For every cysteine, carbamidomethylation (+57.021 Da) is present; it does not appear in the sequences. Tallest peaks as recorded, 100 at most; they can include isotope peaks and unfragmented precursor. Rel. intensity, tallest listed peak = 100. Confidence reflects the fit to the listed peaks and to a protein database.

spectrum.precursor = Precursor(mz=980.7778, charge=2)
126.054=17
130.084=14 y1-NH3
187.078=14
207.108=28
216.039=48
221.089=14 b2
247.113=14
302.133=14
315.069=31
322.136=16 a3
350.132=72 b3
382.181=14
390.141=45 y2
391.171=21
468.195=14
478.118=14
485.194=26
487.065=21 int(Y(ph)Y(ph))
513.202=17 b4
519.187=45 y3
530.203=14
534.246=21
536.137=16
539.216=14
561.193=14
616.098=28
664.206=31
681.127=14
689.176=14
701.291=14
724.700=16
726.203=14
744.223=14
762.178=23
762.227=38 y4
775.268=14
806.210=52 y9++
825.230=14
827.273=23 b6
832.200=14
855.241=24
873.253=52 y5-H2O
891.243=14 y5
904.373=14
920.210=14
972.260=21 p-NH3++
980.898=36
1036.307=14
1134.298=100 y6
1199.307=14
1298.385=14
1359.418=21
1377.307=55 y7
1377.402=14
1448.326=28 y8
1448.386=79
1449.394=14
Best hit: YGEYAY(ph)Y(ph)EY(ph)EY(ph)K
Confidence in the match: 99%
Monoisotopic mass: 1959.5372 Da | Intensity explained: 44% | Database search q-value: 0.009 | Order taken from the database: Y1-G2, Y11-K12

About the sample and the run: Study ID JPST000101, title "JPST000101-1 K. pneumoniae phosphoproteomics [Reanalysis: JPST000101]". The biological material was derived from Klebsiella pneumoniae. Sample details: extract: phosphopeptide enrichment. Protein digestion was performed with trypsin. Instrument of acquisition: TripleTOF 5600.